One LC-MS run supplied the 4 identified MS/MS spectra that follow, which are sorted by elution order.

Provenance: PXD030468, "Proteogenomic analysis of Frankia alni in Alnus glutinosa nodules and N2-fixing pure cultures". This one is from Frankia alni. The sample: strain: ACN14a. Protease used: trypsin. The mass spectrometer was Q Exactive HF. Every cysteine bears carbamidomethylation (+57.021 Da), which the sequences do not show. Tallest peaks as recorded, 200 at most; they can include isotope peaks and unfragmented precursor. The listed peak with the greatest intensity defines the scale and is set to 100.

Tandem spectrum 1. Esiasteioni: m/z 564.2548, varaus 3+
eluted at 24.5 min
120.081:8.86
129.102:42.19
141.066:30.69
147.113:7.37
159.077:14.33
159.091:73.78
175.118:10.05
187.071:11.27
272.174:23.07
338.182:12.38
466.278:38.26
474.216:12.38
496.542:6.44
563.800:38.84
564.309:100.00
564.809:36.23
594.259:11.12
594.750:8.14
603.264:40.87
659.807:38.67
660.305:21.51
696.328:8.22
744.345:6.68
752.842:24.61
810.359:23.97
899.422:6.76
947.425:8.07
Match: ADWIEEHNDDYRK (very high)
Mods: none; From protein: Nitroreductase domain-containing protein (FRAAL1586, Q0RQD4); Measured neutral mass: 1689.743 Da; Stretches of unproven order: A1-D2, Y11-R12
Interpreted peaks: 147.113 = y1 | 466.278 = y3 | 696.328 = y5 | 810.359 = y6 | 947.425 = y7 | 474.216 = y7²⁺ | 603.264 = y9²⁺ | 659.807 = y10²⁺ | 752.842 = y11²⁺ | 187.071 = b2 | 129.102 = y1-H2O | 594.259 = y9-H2O²⁺ | 594.750 = y9-NH3²⁺ | 744.345 = y11-NH3²⁺ | 159.077 = a2 | 159.091 = W immonium | 660.305 = y10²⁺+i

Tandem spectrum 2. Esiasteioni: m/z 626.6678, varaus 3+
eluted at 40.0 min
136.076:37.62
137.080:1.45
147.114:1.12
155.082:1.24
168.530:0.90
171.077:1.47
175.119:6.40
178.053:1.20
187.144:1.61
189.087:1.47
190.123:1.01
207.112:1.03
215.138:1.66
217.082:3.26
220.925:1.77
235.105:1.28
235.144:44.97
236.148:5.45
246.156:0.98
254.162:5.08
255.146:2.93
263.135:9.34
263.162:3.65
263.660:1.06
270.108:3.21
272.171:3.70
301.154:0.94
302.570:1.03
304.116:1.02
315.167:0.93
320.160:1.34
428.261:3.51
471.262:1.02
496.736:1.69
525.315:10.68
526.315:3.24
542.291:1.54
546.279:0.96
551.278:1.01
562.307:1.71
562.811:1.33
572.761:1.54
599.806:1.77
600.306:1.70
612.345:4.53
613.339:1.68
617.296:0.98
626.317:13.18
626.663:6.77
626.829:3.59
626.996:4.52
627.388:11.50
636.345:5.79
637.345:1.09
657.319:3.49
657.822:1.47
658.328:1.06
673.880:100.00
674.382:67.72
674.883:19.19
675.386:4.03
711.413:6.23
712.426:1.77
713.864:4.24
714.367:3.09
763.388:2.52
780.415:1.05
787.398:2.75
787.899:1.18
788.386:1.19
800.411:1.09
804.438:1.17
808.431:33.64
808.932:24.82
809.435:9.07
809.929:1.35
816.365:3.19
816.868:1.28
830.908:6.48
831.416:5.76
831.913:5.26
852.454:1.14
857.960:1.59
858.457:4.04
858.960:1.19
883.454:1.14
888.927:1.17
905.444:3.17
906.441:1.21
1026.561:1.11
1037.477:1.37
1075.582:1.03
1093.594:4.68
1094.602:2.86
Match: YVGPDPRPLGDVSPGVPR (very high)
Mods: none; From protein: Putative citrate synthase 2 (FRAAL0109, Q0RUF1); Measured neutral mass: 1876.982 Da; Stretches of unproven order: P4-D5, P6-R7, P8-L9, G10-D11, G15-V16
Interpreted peaks: 175.119 = y1 | 272.171 = y2 | 428.261 = y4 | 525.315 = y5 | 263.162 = y5²⁺ | 612.345 = y6 | 711.413 = y7 | 883.454 = y9 | 1093.594 = y11 | 673.880 = y13²⁺ | 808.431 = y16²⁺ | 857.960 = y17²⁺ | 263.135 = b2 | 320.160 = b3 | 852.454 = b17²⁺ | 254.162 = y2-H2O | 255.146 = y2-NH3 | 1075.582 = y11-H2O | 235.144 = a2 | 626.663 = prec³⁺ | 155.082 = GP internal | 270.108 = GPD internal | 636.345 = PRPLGD internal | 136.076 = Y immonium | 137.080 = Y immonium+i | 236.148 = a2+i | 526.315 = y5+i | 626.996 = prec³⁺+i | 637.345 = PRPLGD internal+i | 674.382 = y13²⁺+i | 674.883 = y13²⁺+2i | 675.386 = y13²⁺+3i | 808.932 = y16²⁺+i | 809.435 = y16²⁺+2i | 1094.602 = y11+i

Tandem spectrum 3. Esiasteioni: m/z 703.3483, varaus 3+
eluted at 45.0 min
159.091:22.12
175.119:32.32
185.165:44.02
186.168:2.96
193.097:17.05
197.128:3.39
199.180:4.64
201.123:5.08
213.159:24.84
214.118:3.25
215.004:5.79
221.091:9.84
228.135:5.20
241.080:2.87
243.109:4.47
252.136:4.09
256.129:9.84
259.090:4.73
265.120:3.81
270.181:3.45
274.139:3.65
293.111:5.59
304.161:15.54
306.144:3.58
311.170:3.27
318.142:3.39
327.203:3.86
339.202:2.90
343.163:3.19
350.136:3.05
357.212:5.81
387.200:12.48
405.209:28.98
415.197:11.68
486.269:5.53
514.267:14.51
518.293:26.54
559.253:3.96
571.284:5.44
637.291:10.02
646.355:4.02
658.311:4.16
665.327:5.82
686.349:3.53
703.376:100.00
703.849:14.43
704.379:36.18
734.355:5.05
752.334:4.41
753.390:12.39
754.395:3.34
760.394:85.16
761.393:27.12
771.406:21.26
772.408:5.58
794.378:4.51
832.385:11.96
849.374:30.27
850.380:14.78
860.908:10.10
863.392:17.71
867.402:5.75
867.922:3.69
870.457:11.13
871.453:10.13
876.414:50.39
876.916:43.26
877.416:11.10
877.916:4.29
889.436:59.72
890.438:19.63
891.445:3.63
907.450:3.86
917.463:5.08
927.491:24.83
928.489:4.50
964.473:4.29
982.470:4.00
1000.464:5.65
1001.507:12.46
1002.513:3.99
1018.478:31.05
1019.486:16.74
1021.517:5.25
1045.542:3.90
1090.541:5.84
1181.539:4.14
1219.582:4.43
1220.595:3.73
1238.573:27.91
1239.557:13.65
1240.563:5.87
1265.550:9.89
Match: LVGSPPGYVGYEEGGQLTER (very high)
Mods: none; From protein: ATP-dependent protease, Hsp 100, part of multi-chaperone system with DnaK, DnaJ, and GrpE (clpB, Q0RB85); Measured neutral mass: 2107.023 Da; Stretches of unproven order: L1-V2, P5-Y8
Interpreted peaks: 175.119 = y1 | 304.161 = y2 | 405.209 = y3 | 518.293 = y4 | 646.355 = y5 | 760.394 = y7 | 889.436 = y8 | 1018.478 = y9 | 1181.539 = y10 | 1238.573 = y11 | 876.414 = y16²⁺ | 213.159 = b2 | 270.181 = b3 | 357.212 = b4 | 771.406 = b8 | 927.491 = b10 | 387.200 = y3-H2O | 686.349 = y6-NH3 | 1000.464 = y9-H2O | 867.402 = y16-H2O²⁺ | 339.202 = b4-H2O | 753.390 = b8-H2O | 185.165 = a2 | 193.097 = GY-CO internal | 221.091 = GY internal | 241.080 = EE-H2O internal | 243.109 = GGQ internal | 252.136 = PPG internal | 259.090 = EE internal | 265.120 = YE-CO internal | 293.111 = YE internal | 318.142 = PGY internal | 350.136 = GYE internal | 415.197 = PPGY internal | 514.267 = PPGYV internal | 571.284 = PPGYVG internal | 186.168 = a2+i | 754.395 = b8-H2O+i | 761.393 = y7+i | 772.408 = b8+i | 876.916 = y16²⁺+i | 877.416 = y16²⁺+2i | 877.916 = y16²⁺+3i | 890.438 = y8+i | 891.445 = y8+2i | 928.489 = b10+i | 1019.486 = y9+i

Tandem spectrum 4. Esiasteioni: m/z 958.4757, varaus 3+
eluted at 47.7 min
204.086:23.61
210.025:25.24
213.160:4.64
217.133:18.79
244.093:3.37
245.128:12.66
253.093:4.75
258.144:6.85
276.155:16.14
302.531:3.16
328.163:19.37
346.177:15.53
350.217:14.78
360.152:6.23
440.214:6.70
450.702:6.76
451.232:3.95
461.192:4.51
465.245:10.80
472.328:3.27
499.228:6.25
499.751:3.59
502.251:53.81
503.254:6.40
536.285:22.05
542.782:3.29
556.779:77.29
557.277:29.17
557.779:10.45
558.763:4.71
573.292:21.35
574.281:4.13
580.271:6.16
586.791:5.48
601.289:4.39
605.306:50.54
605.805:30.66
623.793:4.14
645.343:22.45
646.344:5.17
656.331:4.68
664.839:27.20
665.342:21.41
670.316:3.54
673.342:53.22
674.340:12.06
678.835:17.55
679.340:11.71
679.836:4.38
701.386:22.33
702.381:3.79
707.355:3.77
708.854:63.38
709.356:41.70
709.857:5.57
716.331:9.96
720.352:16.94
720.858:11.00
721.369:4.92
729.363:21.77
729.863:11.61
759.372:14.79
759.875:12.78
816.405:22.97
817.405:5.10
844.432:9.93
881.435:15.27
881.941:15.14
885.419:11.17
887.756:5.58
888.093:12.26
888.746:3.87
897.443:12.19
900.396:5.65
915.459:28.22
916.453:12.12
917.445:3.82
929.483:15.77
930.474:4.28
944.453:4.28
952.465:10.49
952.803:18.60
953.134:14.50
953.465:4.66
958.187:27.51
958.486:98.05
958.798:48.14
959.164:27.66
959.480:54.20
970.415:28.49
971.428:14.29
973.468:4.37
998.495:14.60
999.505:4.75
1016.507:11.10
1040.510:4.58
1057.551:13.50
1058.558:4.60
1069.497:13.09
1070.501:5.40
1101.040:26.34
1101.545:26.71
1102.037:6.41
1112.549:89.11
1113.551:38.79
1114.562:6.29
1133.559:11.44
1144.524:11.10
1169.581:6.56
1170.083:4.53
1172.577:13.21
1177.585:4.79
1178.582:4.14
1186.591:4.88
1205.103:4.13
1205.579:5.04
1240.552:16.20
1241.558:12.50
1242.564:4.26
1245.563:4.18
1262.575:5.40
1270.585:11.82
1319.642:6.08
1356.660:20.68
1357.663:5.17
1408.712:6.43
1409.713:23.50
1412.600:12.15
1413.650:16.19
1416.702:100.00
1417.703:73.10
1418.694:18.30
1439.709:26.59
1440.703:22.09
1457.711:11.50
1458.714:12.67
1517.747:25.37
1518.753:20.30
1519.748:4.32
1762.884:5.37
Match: VLHDAHPDLNPFTPFDQIDKAPEEK (very high)
Mods: none; From protein: Elongation factor Tu (tuf, Q0RRS3); Measured neutral mass: 2872.405 Da; Stretches of unproven order: V1-L2, P7-D8, P22-E23, E24-K25
Interpreted peaks: 276.155 = y2 | 502.251 = y4 | 573.292 = y5 | 701.386 = y6 | 816.405 = y7 | 929.483 = y8 | 1057.551 = y9 | 1172.577 = y10 | 586.791 = y10²⁺ | 1319.642 = y11 | 1416.702 = y12 | 708.854 = y12²⁺ | 1517.747 = y13 | 759.372 = y13²⁺ | 881.435 = y15²⁺ | 1101.040 = y19²⁺ | 1169.581 = y20²⁺ | 1205.103 = y21²⁺ | 887.756 = y23³⁺ | 213.160 = b2 | 350.217 = b3 | 465.245 = b4 | 536.285 = b5 | 673.342 = b6 | 885.419 = b8 | 998.495 = b9 | 499.751 = b9²⁺ | 1112.549 = b10 | 556.779 = b10²⁺ | 605.306 = b11²⁺ | 1356.660 = b12 | 678.835 = b12²⁺ | 1457.711 = b13 | 729.363 = b13²⁺ | 1186.591 = b21²⁺ | 258.144 = y2-H2O | 1040.510 = y9-NH3 | 328.163 = b6-H2O²⁺ | 670.316 = b12-NH3²⁺ | 1439.709 = b13-H2O | 720.352 = b13-H2O²⁺ | 1177.585 = b21-H2O²⁺ | 645.343 = a6 | 952.465 = prec-H2O³⁺ | 217.133 = PF-CO internal | 244.093 = DQ internal | 245.128 = PF internal | 253.093 = HD internal | 346.177 = PFT internal | 360.152 = PFD internal | 440.214 = PDLN internal | 461.192 = HDAH internal | 503.254 = y4+i | 557.277 = b10²⁺+i | 557.779 = b10²⁺+2i | 605.805 = b11²⁺+i | 646.344 = a6+i | 674.340 = b6+i | 679.340 = b12²⁺+i | 679.836 = b12²⁺+2i | 709.356 = y12²⁺+i | 709.857 = y12²⁺+2i | 720.858 = b13-H2O²⁺+i | 729.863 = b13²⁺+i | 759.875 = y13²⁺+i | 817.405 = y7+i | 881.941 = y15²⁺+i | 888.093 = y23³⁺+i | 952.803 = prec-H2O³⁺+i | 953.134 = prec-H2O³⁺+2i | 953.465 = prec-H2O³⁺+3i | 999.505 = b9+i | 1058.558 = y9+i | 1101.545 = y19²⁺+i | 1113.551 = b10+i | 1114.562 = b10+2i | 1170.083 = y20²⁺+i | 1357.663 = b12+i | 1417.703 = y12+i | 1440.703 = b13-H2O+i | 1458.714 = b13+i | 1518.753 = y13+i | 1519.748 = y13+2i